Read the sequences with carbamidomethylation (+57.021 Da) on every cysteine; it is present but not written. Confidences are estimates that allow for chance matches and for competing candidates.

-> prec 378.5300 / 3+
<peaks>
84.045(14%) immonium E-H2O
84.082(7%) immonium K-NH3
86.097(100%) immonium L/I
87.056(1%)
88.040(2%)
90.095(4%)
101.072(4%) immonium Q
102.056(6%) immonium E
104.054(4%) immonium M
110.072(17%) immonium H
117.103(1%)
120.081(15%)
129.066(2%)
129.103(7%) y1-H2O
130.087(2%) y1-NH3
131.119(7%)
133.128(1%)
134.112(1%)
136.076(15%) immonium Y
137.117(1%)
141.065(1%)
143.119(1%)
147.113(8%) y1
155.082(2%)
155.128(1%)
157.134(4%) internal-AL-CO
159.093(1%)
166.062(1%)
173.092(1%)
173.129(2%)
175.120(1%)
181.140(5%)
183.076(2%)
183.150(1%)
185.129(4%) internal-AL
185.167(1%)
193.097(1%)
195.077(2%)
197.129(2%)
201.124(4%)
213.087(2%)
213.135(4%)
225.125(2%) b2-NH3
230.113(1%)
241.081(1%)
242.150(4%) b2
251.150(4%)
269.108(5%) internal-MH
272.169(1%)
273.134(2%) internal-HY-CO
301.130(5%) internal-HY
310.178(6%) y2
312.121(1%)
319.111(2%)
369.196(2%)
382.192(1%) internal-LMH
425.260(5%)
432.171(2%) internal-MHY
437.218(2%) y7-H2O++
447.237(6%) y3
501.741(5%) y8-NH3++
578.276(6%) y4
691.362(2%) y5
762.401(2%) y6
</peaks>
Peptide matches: {"LQEALMHYK as its M+1 isotope": "likely, 80%", "LQ[+0.9840]EALMHYK": "long shot, 10%"}
Either deamidation, or the instrument picked a heavier isotope.
From protein: UDP-N-acetylglucosamine--peptide N-acetylglucosaminyltransferase 110 kDa subunit (OGT, O15294)
Measured neutral mass: 1132.568 Da (M+1 peak)

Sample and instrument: Taxonomy: Homo sapiens. Digested with trypsin. Dissociation method: HCD.